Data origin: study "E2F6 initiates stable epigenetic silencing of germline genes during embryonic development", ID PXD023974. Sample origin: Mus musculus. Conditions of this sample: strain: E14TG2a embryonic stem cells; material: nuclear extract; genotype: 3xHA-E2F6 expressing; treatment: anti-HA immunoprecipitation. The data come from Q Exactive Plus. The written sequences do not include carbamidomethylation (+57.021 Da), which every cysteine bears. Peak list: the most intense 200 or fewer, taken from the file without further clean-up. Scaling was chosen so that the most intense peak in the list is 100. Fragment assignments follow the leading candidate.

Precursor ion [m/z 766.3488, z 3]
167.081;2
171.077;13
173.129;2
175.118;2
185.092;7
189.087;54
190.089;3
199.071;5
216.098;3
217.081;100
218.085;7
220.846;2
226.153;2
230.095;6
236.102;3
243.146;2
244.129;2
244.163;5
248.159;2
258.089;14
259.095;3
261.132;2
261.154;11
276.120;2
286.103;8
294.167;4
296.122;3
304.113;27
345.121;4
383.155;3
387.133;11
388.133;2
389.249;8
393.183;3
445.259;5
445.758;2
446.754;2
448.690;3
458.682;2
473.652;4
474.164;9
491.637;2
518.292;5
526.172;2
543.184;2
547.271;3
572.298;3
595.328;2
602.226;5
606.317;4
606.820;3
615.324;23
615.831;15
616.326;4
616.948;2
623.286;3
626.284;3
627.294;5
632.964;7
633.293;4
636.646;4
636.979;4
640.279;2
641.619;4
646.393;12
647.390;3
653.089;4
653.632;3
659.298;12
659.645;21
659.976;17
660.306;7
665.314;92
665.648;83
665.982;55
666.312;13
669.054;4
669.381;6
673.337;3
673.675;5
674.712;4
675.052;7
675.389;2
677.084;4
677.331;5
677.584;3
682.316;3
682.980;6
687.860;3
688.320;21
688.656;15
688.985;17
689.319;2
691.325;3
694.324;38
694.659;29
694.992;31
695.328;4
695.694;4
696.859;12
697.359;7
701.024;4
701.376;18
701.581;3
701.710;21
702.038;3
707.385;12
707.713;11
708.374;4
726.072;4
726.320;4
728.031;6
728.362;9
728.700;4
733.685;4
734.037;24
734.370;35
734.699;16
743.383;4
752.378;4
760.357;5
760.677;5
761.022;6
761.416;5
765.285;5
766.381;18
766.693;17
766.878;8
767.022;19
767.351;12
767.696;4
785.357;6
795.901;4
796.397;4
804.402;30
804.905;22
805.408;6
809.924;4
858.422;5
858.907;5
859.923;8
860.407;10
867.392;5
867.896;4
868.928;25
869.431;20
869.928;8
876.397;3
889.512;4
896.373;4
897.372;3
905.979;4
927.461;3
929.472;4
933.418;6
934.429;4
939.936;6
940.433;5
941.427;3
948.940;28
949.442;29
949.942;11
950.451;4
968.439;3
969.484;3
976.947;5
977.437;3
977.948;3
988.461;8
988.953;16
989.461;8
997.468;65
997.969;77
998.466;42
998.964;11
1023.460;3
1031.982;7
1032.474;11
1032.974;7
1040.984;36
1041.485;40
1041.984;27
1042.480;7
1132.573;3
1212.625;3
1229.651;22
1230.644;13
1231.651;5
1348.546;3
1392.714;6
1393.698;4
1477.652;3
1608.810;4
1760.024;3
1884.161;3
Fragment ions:
int. SP-18	167.081
int. SP	185.092
a2	189.087
a2 13C	190.089
b2-18	199.071
int. SQ	216.098
b2	217.081
b2 13C	218.085
int. PC-28	230.095
y2-18	243.146
y2-17	244.129
int. PC	258.089
int. PC 13C	259.095
y2	261.154
a3	276.120
b3-18	286.103
b3	304.113
int. SPC	345.121
b4-18	383.155
int. PCE	387.133
int. PCE 13C	388.133
y3	389.249
y7^2	445.259
y7^2 13C	445.758
int. ESPC	474.164
y4	518.292
b5-18	543.184
int. PCESQ	602.226
y10-18^2	606.317
y10-18^2 13C	606.820
y10^2	615.324
y10^2 13C	615.831
y10^2 13C2	616.326
y5	646.393
y5 13C	647.390
y16^3	665.314
y16^3 13C	665.648
y16^3 13C2	665.982
y16^3 13C3	666.312
y11-18^2	687.860
y17^3	694.324
y17^3 13C	694.659
y17^3 13C2	694.992
y17^3 13C3	695.328
y11^2	696.859
y11^2 13C	697.359
y12-17^2	752.378
prec-17^3	760.677
prec-17^3 13C	761.022
y6	761.416
int. PCESQY	765.285
y13-17^2	795.901
y13-17^2 13C	796.397
y13^2	804.402
y13^2 13C	804.905
y13^2 13C2	805.408
y14-18^2	859.923
y14-17^2	860.407
y14^2	868.928
y14^2 13C	869.431
y14^2 13C2	869.928
y7	889.512
y15-18^2	939.936
y15-18^2 13C	940.433
y15^2	948.940
y15^2 13C	949.442
y15^2 13C2	949.942
y15^2 13C3	950.451
y16-18^2	988.461
y16-17^2	988.953
y16-17^2 13C	989.461
y16^2	997.468
y16^2 13C	997.969
y16^2 13C2	998.466
y16^2 13C3	998.964
y17-18^2	1031.982
y17-17^2	1032.474
y17-17^2 13C	1032.974
y17^2	1040.984
y17^2 13C	1041.485
y17^2 13C2	1041.984
y17^2 13C3	1042.480
y10-17	1212.625
y10	1229.651
y10 13C	1230.644
y10 13C2	1231.651
y11	1392.714
y11 13C	1393.698
Putative peptide: SESPCESQYPNEKDKEKNK (99%)
Mods: only the fixed ones | Elemental formula: C94H149N27O38S | Calculated mass: 2296.0278 Da | Precursor mass error: -1.4 ppm | Intensity explained: 68% | Backbone bonds with an ion: 13 of 18 | Species: Mus musculus | Observed mass: 2296.025 Da | Order not fixed by the main ion series: S1-E2, S7-Q8, P10-E12, N18-K19